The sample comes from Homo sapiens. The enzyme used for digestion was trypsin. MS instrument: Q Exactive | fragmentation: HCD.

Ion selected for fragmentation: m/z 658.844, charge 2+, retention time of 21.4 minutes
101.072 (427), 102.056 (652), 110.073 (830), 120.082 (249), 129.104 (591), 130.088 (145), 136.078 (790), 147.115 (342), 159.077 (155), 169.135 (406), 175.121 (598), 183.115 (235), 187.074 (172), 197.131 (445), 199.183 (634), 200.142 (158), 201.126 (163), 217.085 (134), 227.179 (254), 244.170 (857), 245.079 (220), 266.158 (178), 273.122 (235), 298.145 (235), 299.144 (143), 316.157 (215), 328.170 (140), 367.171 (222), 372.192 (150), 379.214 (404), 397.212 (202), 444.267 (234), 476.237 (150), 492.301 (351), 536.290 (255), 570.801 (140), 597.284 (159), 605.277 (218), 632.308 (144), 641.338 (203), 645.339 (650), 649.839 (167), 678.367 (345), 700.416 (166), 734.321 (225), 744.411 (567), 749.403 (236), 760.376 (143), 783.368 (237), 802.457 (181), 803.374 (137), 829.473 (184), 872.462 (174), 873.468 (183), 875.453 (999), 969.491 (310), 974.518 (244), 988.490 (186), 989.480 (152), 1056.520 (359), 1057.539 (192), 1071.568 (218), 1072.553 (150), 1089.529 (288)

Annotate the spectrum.
875.453  y8
645.339  y6
175.121  y1
744.411  y7
536.290  y10^2
974.518  y9
444.267  y4
1071.568  y10
649.839  precursor-18^2
159.077  b2
570.801  y11-18^2
328.170  internal PVM

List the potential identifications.
ASSPVMVSNPATR (0.99)

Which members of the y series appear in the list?
y1, y4, y6, y7, y8, y9 and y10.

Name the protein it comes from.
Host cell factor 1 (HCFC1, P51610), residues 596 to 608.

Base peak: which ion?
That peak, m/z 875.453, is y8: the last 8 residues (MVSNPATR), charge 1+.